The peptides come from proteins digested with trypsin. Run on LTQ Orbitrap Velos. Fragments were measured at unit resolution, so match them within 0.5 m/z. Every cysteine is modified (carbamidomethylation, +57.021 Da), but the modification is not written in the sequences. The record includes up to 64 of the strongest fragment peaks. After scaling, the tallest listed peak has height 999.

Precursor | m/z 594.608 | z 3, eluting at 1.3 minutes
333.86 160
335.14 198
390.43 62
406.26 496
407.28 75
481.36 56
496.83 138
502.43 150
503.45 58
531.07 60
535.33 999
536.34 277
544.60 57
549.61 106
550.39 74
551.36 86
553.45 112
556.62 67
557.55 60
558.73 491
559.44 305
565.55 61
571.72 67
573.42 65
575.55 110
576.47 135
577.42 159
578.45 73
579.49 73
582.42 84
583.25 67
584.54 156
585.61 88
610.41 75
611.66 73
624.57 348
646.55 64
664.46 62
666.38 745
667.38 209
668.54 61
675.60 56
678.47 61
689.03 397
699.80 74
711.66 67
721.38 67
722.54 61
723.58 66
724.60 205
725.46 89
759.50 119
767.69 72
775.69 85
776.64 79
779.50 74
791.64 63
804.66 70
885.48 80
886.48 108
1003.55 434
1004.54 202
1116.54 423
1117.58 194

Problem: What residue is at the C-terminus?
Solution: Residue: arginine (R).

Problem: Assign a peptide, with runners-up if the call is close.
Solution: FPVSQSIDELMEACR, confident

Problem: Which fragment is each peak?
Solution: 335.14 (y2); 406.26 (y3); 535.33 (y4); 666.38 (y5); 333.86 (y5++); 779.50 (y6); 390.43 (y6++); 759.50 (b7); 1003.55 (b9); 502.43 (b9++); 1116.54 (b10); 558.73 (b10++); 624.57 (b11++); 689.03 (b12++); 724.60 (b13++); 407.28 (y3 iso1); 536.34 (y4 iso1); 667.38 (y5 iso1); 1004.54 (b9 iso1); 1117.58 (b10 iso1)

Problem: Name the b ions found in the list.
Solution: b7, b9, b10, b11, b12 and b13.

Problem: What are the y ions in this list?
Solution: y2, y3, y4, y5 and y6.

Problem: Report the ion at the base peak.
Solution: The ion observed at m/z 535.33 is y4. It represents the last 4 residues (EACR), charge 1+.